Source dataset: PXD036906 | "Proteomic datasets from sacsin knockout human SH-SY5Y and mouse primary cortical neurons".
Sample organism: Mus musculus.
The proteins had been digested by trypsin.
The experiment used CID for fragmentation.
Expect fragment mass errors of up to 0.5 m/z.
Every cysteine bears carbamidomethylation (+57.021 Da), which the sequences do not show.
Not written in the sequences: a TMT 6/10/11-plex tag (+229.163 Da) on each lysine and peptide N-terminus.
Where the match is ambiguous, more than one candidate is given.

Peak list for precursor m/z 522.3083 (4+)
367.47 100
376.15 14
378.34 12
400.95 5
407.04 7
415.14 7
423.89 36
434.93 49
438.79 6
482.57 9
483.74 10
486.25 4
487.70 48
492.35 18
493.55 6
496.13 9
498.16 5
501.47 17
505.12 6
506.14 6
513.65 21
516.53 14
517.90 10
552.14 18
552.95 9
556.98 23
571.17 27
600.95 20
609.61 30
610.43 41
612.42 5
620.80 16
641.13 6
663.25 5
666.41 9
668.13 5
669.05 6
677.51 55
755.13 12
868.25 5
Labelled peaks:
| m/z | ion |
|---|---|
| 376.15 | y1 |
| 367.47 | y2²⁺ |
| 423.89 | y3²⁺ |
| 487.70 | y4²⁺ |
| 407.04 | y6³⁺ |
| 666.41 | y7²⁺ |
| 415.14 | b2 |
| 434.93 | b6²⁺ |
| 492.35 | b7²⁺ |
| 556.98 | b8²⁺ |
| 620.80 | b9²⁺ |
| 677.51 | b10²⁺ |
| 600.95 | y6-H2O²⁺ |
| 517.90 | p-H2O⁴⁺ |
Interpretation: NAPENLDEQIKK
Confidence in the match: very high
Other candidates: -
Modifications: only the fixed ones | Molecular formula: C83[13C]12H159N20[15N]3O28 | Calculated mass: 2085.2039 Da | Error: +0.1 ppm | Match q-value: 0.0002 | Source protein: Complex I assembly factor ACAD9, mitochondrial (Acad9, Q8JZN5) | Taxon: Mus musculus | Measured neutral mass: 2085.204 Da